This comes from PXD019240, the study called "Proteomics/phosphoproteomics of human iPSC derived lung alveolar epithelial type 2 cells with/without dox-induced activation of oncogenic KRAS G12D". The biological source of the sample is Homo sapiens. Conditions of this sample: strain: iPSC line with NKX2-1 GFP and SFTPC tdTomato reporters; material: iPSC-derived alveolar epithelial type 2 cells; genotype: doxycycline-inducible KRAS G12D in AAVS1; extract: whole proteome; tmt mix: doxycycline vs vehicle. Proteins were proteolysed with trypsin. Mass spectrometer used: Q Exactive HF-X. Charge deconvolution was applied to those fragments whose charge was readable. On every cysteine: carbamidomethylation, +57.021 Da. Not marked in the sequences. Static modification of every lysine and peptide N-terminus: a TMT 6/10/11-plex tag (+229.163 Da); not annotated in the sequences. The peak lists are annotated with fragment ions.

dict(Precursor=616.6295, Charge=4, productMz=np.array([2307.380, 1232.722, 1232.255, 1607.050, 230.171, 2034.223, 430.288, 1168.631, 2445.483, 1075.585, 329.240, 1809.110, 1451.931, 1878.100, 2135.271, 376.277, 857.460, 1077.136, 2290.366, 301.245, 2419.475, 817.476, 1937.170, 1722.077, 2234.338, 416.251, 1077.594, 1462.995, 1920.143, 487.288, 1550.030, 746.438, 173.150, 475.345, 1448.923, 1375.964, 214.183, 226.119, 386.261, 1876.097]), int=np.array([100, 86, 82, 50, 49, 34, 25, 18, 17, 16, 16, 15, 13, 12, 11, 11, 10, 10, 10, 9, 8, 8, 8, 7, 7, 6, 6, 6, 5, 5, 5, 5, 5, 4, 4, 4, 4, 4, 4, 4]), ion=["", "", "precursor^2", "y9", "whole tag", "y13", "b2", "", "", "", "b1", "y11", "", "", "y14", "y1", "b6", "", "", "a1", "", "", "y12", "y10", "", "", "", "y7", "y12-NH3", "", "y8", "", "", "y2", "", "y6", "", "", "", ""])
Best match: VTPQSDGSSSKVKVK - firm, 99%
Modifications: only the fixed ones
Molecular formula: C97[13C]16H195N23[15N]4O32
Calculated mass: 2462.4880 Da
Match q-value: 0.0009
From protein: Heat shock 70 kDa protein 4 (HSPA4, P34932)
Position in protein: 467-481